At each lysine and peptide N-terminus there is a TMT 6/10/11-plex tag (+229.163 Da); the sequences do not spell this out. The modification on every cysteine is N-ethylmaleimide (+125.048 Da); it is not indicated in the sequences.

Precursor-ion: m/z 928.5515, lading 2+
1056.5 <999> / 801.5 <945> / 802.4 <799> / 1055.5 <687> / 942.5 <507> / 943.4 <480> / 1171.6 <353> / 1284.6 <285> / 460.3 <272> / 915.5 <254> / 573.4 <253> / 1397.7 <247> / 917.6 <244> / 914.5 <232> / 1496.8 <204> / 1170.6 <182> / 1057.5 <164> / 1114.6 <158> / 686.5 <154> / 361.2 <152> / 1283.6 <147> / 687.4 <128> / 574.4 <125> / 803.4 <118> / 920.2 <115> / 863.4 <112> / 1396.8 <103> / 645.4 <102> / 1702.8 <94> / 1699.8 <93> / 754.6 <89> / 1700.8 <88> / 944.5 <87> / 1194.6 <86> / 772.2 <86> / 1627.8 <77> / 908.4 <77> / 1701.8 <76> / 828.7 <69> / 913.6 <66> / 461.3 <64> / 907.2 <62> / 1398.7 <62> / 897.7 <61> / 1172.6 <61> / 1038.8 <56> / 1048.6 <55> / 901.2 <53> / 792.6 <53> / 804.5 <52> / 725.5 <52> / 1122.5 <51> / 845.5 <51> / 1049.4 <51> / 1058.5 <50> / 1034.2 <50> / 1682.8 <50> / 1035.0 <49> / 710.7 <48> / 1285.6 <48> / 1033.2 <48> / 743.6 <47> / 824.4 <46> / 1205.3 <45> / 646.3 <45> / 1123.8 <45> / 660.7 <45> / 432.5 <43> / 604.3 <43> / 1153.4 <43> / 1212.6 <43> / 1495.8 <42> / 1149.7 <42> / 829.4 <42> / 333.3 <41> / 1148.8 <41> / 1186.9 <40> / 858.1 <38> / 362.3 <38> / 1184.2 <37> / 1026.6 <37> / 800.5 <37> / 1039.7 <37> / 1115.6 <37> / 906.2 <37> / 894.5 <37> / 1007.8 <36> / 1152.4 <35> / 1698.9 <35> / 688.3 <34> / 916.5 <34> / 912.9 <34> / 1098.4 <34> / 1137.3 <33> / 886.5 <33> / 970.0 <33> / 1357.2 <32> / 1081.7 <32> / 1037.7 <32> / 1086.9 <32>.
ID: MVLLDLPSIGSQVVR
Conf.: 0.99
Modified residues: only the fixed ones
Calculated mass: 1855.0804 Da
Mass error: +4.3 ppm
Protein: Vacuolar protein sorting-associated protein 53 homolog (Vps53, Q8CCB4)
Protein's organism: Mus musculus
Annotation: [(645.4, "y6"), (845.5, "y8"), (942.5, "y9"), (1055.5, "y10"), (1170.6, "y11"), (1283.6, "y12"), (1396.8, "y13"), (1495.8, "y14"), (361.2, "b1"), (460.3, "b2"), (573.4, "b3"), (686.5, "b4"), (801.5, "b5"), (914.5, "b6"), (1037.7, "y10-H2O"), (333.3, "a1"), (886.5, "a6"), (362.3, "b1 iso1"), (461.3, "b2 iso1"), (574.4, "b3 iso1"), (646.3, "y6 iso1")]

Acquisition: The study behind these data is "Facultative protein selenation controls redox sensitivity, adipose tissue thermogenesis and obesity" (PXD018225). The sample was sourced from Mus musculus. Proteolytic enzyme: trypsin. Note that the data were acquired on LTQ Orbitrap Velos with CID fragmentation. Fragments were measured at unit resolution, so match them within 0.5 m/z.